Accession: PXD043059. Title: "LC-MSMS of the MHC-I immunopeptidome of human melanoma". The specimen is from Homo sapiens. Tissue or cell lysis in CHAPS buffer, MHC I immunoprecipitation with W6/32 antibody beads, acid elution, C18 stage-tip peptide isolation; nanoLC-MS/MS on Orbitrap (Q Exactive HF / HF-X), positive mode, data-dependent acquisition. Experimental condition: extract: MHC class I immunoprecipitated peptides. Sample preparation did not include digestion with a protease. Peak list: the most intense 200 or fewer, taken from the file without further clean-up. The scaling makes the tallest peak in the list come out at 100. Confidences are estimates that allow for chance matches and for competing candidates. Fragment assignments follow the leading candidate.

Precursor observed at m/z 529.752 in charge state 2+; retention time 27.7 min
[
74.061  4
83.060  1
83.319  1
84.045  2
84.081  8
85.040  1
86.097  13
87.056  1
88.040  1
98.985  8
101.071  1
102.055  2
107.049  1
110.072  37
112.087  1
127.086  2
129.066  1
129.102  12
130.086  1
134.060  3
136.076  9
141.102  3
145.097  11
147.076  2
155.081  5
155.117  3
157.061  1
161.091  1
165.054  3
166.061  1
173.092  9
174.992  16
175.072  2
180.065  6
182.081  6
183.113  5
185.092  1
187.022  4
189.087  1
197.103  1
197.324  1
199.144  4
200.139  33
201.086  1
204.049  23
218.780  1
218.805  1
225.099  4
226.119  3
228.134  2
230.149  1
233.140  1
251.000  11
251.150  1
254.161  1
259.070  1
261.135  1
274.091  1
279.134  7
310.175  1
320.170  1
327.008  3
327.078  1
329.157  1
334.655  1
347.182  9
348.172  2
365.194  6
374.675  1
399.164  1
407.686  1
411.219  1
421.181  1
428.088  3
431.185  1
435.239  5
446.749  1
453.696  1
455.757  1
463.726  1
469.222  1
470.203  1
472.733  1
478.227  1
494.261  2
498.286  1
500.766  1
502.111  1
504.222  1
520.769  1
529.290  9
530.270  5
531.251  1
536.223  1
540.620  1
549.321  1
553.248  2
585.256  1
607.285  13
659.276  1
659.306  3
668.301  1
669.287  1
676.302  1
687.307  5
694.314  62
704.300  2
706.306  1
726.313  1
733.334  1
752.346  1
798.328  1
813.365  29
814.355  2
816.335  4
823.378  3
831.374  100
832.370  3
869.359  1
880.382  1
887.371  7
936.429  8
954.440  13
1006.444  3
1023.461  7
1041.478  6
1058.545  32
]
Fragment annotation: 182.081: y1, 279.134: y2, 435.239: y3, 607.285: y5, 694.314: y6, 831.374: y7, 472.733: y8++, 228.134: b2, 365.194: b3, 676.302: y6-H2O, 813.365: y7-H2O, 814.355: y7-NH3, 463.726: y8-H2O++, 347.182: b3-H2O, 87.056: a1, 200.139: a2, 197.103: int. HS-CO, 225.099: int. HS, 251.150: int. IH, 254.161: int. RP, 329.157: int. GDR, 86.097: L/I immonium, 88.040: D immonium, 110.072: H immonium, 112.087: R-NH3 immonium, 136.076: Y immonium, 832.370: y7 M+1
Interpretation: NIHSGDRPY - 99%
PTMs: none
Formula: C45H67N15O15
Calculated mass: 1057.4941 Da
Bonds covered: 7 of 8
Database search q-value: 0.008
Precursor neutral mass: 1057.489 Da
Stretches of unproven order: G5-D6